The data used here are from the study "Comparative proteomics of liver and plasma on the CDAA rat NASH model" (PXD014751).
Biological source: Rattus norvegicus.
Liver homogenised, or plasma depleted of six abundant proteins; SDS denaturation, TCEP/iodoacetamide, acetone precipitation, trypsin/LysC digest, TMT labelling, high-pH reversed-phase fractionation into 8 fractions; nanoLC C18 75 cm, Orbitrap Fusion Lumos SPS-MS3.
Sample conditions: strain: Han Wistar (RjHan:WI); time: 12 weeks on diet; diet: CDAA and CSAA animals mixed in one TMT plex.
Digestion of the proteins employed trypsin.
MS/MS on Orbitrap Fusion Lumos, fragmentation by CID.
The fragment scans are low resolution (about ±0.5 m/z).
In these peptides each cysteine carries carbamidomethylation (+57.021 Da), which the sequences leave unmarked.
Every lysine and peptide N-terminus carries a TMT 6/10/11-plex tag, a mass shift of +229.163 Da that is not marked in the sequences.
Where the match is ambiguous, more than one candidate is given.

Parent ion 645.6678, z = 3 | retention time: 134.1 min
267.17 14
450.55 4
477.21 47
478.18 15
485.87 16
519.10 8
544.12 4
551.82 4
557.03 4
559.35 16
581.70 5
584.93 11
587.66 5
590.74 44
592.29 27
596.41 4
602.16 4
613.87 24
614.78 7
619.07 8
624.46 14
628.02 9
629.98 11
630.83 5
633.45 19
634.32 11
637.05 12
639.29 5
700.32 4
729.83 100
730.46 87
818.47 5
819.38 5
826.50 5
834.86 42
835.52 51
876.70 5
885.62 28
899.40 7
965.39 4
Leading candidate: ANIGDAQAM[+15.9949]GQRPITF - 99%
Mods: oxidation on M9
Elemental formula: C80[13C]4H136N23[15N]O26S
Calculated monoisotopic mass: 1933.9883 Da
Precursor mass error: -3.5 ppm
Share of listed intensity explained: 46%
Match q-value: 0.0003
From protein: Alanine aminotransferase 1 (Gpt, P25409)
Residues: 66-81
Peak annotations:
267.17	y(2)
477.21	y(4)
478.18	y(4) iso1
485.87	b(8)++
519.10	y(9)++
559.35	b(9)++
633.45	y(5)
700.32	b(5)
729.83	b(12)++
818.47	y(7)
834.86	b(14)++
885.62	b(15)++
899.40	b(7)
965.39	y(8)